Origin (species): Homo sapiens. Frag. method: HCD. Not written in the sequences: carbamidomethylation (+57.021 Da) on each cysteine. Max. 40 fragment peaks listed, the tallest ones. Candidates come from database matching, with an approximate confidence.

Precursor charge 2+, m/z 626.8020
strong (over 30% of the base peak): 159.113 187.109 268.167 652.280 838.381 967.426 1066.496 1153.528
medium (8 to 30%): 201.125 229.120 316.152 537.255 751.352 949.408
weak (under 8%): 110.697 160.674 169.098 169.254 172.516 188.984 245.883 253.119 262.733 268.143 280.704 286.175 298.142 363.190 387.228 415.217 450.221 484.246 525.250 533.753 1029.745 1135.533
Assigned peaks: y3 363.190; y4 450.221; y5 537.255; y6 652.280; y7 751.352; y8 838.381; y9 967.426; y10 1066.496; y10++ 533.753; y11 1153.528; b2 187.109; b3 286.175; b4 415.217; y9-H2O 949.408; b2-H2O 169.098; b3-H2O 268.167; b5-H2O 484.246; a2 159.113; a4 387.228; internal-VE-CO 201.125; internal-VE 229.120; internal-SVE-H2O 298.142; internal-SVE 316.152
Potential peptides:
1) VSVESVDSSSEK (firm, 99%)
Elemental formula: C50H85N13O24 | Monoisotopic mass: 1251.5830 Da | Bonds covered: 9 of 11 | From protein: Rho GTPase-activating protein 29 (ARHGAP29, Q52LW3) | Organism: Homo sapiens | Observed mass: 1251.589 Da | Stretches of unproven order: S10-K12